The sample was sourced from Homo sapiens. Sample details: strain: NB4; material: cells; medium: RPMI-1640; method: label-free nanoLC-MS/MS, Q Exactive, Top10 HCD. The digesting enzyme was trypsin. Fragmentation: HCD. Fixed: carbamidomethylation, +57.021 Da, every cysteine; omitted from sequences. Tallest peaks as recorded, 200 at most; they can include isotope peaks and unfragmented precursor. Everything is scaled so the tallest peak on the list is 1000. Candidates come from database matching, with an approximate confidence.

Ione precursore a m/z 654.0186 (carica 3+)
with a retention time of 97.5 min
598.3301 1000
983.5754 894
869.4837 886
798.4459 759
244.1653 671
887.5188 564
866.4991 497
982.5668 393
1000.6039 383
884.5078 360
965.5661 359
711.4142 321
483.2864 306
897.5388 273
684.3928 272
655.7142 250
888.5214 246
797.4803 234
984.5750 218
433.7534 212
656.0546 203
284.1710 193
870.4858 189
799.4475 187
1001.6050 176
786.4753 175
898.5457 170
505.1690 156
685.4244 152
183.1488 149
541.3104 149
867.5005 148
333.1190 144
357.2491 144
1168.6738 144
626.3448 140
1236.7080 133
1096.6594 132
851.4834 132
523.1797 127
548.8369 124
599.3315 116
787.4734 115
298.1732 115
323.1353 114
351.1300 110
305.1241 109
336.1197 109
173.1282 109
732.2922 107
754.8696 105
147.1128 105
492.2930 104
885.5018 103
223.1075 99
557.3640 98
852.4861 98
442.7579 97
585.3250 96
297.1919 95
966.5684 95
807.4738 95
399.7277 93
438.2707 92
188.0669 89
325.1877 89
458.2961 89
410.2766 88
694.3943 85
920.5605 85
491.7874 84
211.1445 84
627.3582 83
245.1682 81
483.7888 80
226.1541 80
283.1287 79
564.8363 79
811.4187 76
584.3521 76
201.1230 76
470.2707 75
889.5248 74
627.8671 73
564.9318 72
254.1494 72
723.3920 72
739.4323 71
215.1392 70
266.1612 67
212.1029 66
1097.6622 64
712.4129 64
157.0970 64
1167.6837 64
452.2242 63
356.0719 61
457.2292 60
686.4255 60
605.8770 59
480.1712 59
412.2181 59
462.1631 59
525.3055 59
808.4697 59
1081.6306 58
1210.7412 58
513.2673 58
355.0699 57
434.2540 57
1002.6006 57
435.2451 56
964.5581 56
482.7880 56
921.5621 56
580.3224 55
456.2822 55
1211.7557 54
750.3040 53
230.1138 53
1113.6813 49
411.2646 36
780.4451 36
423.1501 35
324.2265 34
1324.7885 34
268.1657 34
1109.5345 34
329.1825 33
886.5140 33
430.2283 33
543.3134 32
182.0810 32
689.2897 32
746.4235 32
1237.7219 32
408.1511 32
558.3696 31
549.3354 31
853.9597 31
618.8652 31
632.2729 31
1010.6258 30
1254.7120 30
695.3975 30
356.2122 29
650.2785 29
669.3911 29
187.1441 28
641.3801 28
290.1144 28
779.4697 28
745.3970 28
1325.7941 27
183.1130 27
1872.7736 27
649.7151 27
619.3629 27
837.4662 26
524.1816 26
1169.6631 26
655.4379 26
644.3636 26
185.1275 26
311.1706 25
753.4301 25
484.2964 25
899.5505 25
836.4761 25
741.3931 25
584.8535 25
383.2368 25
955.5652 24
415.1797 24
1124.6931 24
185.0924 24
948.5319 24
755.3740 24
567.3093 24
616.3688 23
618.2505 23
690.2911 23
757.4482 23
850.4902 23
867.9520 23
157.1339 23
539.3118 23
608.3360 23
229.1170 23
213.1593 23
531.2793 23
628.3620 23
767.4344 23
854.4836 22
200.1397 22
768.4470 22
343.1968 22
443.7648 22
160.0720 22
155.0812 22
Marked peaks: 147.1128 is y1, 244.1653 is y2, 357.2491 is y3, 458.2961 is y4, 557.3640 is y5, 685.4244 is y6, 786.4753 is y7, 887.5188 is y8, 1000.6039 is y9, 1113.6813 is y10, 1210.7412 is y11, 605.8770 is y11^2, 1324.7885 is y13, 188.0669 is b2, 351.1300 is b3, 408.1511 is b4, 523.1797 is b5, 750.3040 is b8, 226.1541 is y2-H2O, 983.5754 is y9-NH3, 492.2930 is y9-NH3^2, 1096.6594 is y10-NH3, 548.8369 is y10-NH3^2, 333.1190 is b3-H2O, 505.1690 is b5-H2O, 618.2505 is b6-H2O, 732.2922 is b8-H2O, 160.0720 is a2, 323.1353 is a3, 212.1029 is int(GGP), 268.1657 is int(GPI), 311.1706 is int(TQV-H2O), 324.2265 is int(PII), 325.1877 is int(LGGP), 329.1825 is int(TQV), 336.1197 is int(YGD), 423.1501 is int(SYGD), 430.2283 is int(TTQV), 245.1682 is y2 iso1, 524.1816 is b5 iso1, 549.3354 is y10-NH3^2 iso1, 558.3696 is y5 iso1, 686.4255 is y6 iso1, 787.4734 is y7 iso1, 888.5214 is y8 iso1, 889.5248 is y8 iso2, 984.5750 is y9-NH3 iso1, 1001.6050 is y9 iso1, 1002.6006 is y9 iso2, 1097.6622 is y10-NH3 iso1, 1325.7941 is y13 iso1
Candidates, best first:
- (carb)-GSYGDLGGPIITTQVTIPK [99%]
Modifications: carbamylation on the N-terminus | Intensity explained: 32% | Source protein: Heterogeneous nuclear ribonucleoprotein K (HNRNPK, P61978) | Protein positions: 378-396 | Neutral mass: 1959.034 Da